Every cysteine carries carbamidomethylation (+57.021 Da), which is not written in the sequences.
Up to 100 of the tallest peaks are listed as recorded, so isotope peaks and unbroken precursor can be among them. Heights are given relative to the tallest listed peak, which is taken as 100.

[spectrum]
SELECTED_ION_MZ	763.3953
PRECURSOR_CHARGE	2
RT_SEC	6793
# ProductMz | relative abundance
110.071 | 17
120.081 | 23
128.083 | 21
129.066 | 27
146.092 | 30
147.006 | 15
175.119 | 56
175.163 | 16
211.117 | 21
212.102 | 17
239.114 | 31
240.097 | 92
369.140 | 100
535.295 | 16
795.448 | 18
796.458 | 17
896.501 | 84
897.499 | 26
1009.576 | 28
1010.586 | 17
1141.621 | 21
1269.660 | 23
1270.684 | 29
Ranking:
1. QQEMLTFLNVFR - confident
Chemical formula: C69H108N18O19S
Mass error: +0.1 ppm
Intensity explained: 71%
Cleavages seen: 6 of 11
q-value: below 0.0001
Measured neutral mass: 1524.776 Da
Fragment matches: 120.081 (imm F) | 175.119 (y1) | 239.114 (b2-H2O) | 240.097 (b2-NH3) | 369.140 (b3-NH3) | 535.295 (y4) | 795.448 (y6) | 796.458 (y6 13C) | 896.501 (y7) | 897.499 (y7 13C) | 1009.576 (y8) | 1010.586 (y8 13C) | 1269.660 (y10)

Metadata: Sample origin: Microbacterium sp. LEw-1055. Sample details: strain: Viu22. The protease used was trypsin. Spectra were acquired on Q Exactive HF.